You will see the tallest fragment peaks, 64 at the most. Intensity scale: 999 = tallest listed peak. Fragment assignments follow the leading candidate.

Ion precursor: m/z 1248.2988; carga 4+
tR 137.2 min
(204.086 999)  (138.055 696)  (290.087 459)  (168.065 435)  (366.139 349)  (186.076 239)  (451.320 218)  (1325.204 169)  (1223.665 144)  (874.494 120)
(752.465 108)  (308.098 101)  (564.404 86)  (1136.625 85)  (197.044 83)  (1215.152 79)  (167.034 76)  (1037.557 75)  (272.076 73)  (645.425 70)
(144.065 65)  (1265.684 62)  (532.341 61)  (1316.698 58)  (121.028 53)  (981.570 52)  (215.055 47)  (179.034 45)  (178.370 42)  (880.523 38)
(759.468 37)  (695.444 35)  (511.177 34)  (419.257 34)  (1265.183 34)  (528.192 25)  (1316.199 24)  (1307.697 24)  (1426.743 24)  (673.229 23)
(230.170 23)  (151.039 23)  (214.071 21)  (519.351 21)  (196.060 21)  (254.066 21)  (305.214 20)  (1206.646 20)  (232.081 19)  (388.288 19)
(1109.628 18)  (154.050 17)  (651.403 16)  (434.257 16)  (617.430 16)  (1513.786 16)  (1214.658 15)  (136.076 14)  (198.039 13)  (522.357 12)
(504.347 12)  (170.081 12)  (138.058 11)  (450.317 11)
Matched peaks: 136.076 immonium Y | 138.055 HexNAc fragment | 144.065 HexNAc fragment | 168.065 HexNAc-2H2O | 186.076 HexNAc-H2O | 204.086 HexNAc | 290.087 NeuGc-H2O | 305.214 whole tag | 308.098 NeuGc | 366.139 HexHexNAc | 419.257 b1 | 451.320 y1 | 504.347 a2 | 528.192 Hex2HexNAc | 532.341 b2 | 564.404 y2 | 617.430 a3 | 645.425 b3 | 695.444 y3 | 752.465 y4 | 759.468 b4 | 874.494 b5 | 880.523 y5 | 981.570 y6 | 1037.557 b6 | 1109.628 y7 | 1136.625 b7 | 1223.665 b8 | 1325.204 Y1^2 | 1426.743 Y2^2
Potential peptides:
1. (+304.21)-NLINDYVSN(+2543.85)QTQGMIK(+304.21) (0.90)
Mods: a TMTpro tag on the N-terminus, an N-glycan of composition HexNAc4Hex5NeuGc3 on N9 and a TMTpro tag on K16; Molecular formula: C189[13C]14H331N31[15N]4O105S; Monoisotopic mass: 4989.1709 Da; Matched intensity: 82%; Backbone bonds with an ion: 15 of 15; Source protein: Serine protease inhibitor A3K (Serpina3k, P07759); Protein positions: 177-192; Taxon: Mus musculus; Neutral mass: 4989.166 Da; Order not fixed by the main ion series: none

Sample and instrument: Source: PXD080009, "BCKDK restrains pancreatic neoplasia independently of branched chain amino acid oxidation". The sample is from Mus musculus. The sample: material: pancreas tissue; extract: phosphopeptide enrichment (Fe-NTA). enzyme=trypsin. Mass spectrometer Orbitrap Fusion Lumos, fragmentation HCD.